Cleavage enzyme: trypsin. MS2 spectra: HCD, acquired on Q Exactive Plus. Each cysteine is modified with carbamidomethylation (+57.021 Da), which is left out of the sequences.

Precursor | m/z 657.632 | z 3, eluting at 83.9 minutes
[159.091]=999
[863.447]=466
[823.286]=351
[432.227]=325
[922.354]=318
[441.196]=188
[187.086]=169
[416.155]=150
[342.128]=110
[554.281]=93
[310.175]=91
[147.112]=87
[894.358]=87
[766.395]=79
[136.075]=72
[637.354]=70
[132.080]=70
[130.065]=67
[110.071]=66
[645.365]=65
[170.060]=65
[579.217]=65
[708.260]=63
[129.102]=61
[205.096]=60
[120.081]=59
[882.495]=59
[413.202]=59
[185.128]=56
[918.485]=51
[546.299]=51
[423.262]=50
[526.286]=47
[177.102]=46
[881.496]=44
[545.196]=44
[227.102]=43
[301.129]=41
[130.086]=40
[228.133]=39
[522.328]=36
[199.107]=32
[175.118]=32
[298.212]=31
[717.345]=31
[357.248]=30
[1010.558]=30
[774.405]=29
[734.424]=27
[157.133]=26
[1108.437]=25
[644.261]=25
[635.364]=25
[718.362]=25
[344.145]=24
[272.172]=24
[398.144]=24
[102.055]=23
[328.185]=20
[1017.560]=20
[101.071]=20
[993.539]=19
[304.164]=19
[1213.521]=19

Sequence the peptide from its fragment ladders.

Charge 3+ and m/z 657.632 put the neutral mass of the precursor at 1969.874 Da.

y ladder as read from the C-terminus, with water plus a proton (19.018) as the base:
y1 147.112: +128.094 = K
y2 310.175: +163.063 = Y
y3 423.262: +113.087 = L/I
y4 522.328: +99.066 = V
y5 637.354: +115.026 = D
y6 766.395: +129.041 = E
y7 863.447: +97.052 = P
Gap from the last y ion to MH+: 1107.43 = residues not identified by this step

b ions: N-terminus first, starting mass one proton (1.007):
b 416.155: +415.148 = residues not identified by this step
b 579.217: +163.062 = Y
b 708.260: +129.043 = E
b 823.286: +115.026 = D
b 922.354: +99.068 = V
b 1108.437: +186.083 = W

Putting the steps together: <415.148>YEDVWPEDVLYK. This is not a full sequence. L stands for leucine or isoleucine, which have the same mass.

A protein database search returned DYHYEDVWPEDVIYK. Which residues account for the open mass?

415.148 Da is DYH, whose residues add up to 415.149.
The peptide's calculated mass is 1969.873 Da.

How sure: 0.99
Fragment ions:
ion	m/z
immonium W	159.091
y7	863.447
b6	823.286
y7^2	432.227
b7	922.354
int. PEDV	441.196
b3	416.155
int. PED	342.128
int. PEDVI	554.281
y2	310.175
y1	147.112
a7	894.358
y6	766.395
immonium Y	136.075
y5	637.354
immonium H	110.071
b4	579.217
b5	708.260
y1-H2O	129.102
y3	423.262
int. HYED	545.196
int. PE	227.102
int. YH	301.129
y1-NH3	130.086
y4	522.328
int. PE-CO	199.107
int. PEDVIY	717.345
b8	1108.437
int. EDV	344.145
b3-H2O	398.144
immonium E	102.055
int. DVI	328.185